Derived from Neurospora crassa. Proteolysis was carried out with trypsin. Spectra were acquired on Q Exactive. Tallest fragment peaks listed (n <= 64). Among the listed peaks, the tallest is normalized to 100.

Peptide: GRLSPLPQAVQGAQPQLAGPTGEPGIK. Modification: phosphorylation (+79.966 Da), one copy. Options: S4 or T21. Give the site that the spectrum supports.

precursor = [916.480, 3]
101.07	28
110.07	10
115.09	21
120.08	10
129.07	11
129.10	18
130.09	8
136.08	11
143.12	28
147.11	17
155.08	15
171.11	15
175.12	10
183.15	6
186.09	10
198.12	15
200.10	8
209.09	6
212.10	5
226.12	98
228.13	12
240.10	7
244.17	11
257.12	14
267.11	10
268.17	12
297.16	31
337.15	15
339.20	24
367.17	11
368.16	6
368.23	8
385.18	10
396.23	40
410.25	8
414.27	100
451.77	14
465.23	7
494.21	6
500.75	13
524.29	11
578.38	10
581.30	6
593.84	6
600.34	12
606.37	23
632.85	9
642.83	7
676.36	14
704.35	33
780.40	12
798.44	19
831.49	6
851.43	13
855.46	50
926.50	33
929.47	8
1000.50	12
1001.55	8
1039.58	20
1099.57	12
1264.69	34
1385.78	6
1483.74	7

GRLS(+79.97)PLPQAVQGAQPQLAGPTGEPGIK, modified at S4. Supporting ion data: b(6) at 704.35, y(9) at 855.46 and y(13) at 1264.69. Fit: S4, not T21.

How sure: 99%
Annotated peaks: 414.27 [y(4)]; 226.12 [internal-PQ]; 855.46 [y(9)]; 396.23 [b(4)-H3PO4]; 1264.69 [y(13)]; 704.35 [b(6)]; 926.50 [y(10)]; 297.16 [internal-PQA]; 143.12 [internal-AV-CO]; 101.07 [immonium Q]; 339.20 [internal-LPQ]; 606.37 [b(6)-H3PO4]; 1039.58 [y(11)]; 798.44 [y(8)]; 129.10 [y(1)-H2O]; 147.11 [y(1)]; 171.11 [internal-AV]; 155.08 [internal-GP]; 198.12 [internal-PQ-CO]; 257.12 [internal-QGA]; 451.77 [b(9)-H3PO4^2+]; 676.36 [a(6)]; 500.75 [b(9)^2+]; 600.34 [y(6)]; 1099.57 [b(10)]; 228.13 [internal-VQ]; 268.17 [internal-PGI]; 1000.50 [b(9)]; 524.29 [internal-PQAVQ]; 129.07 [internal-GA]; 186.09 [internal-QG]; 632.85 [y(13)^2+]; 929.47 [b(8)]; 200.10 [internal-QA]; 130.09 [y(1)-NH3]; 642.83 [b(12)^2+]; 465.23 [b(8)^2+]; 1483.74 [b(14)]; 593.84 [b(12)-H3PO4^2+]; 1385.78 [b(14)-H3PO4]; 831.49 [b(8)-H3PO4]; 581.30 [internal-PQAVQG]; 494.21 [b(4)]